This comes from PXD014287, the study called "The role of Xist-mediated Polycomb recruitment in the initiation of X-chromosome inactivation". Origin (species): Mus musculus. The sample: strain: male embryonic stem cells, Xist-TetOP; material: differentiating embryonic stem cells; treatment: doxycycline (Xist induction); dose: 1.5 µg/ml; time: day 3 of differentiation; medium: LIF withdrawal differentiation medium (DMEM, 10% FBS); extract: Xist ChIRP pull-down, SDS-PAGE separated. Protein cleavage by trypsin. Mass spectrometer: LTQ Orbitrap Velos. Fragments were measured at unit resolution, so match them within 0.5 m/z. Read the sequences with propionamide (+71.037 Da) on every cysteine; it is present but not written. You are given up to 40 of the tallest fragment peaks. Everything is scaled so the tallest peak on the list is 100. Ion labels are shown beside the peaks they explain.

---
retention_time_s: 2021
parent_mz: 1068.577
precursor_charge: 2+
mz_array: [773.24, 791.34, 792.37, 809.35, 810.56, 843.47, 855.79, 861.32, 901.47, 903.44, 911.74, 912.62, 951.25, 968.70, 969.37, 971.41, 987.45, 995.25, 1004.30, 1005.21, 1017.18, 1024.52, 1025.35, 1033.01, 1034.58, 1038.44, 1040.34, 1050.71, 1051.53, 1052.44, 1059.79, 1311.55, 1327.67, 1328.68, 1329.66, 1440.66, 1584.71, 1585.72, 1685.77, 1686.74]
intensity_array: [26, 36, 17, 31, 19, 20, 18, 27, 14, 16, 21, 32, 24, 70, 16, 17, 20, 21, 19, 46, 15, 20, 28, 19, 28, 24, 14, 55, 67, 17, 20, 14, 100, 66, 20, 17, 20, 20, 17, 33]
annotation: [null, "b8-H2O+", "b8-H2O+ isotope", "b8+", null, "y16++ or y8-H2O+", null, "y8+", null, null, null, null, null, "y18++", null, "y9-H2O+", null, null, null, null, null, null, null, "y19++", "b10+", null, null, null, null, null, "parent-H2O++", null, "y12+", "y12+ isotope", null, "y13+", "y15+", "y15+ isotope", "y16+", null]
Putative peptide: AELHTGSLPQIQSTALRGEK
Certainty: 99%
Lower-ranked matches: none
Modified residues: none
Chemical formula: C91H154N28O31
Bonds covered: 8 of 19
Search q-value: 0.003
Protein match: Acetyl-CoA carboxylase 1 (Acaca, Q5SWU9)
Protein's organism: Mus musculus
Specificity: one end was not made by the enzyme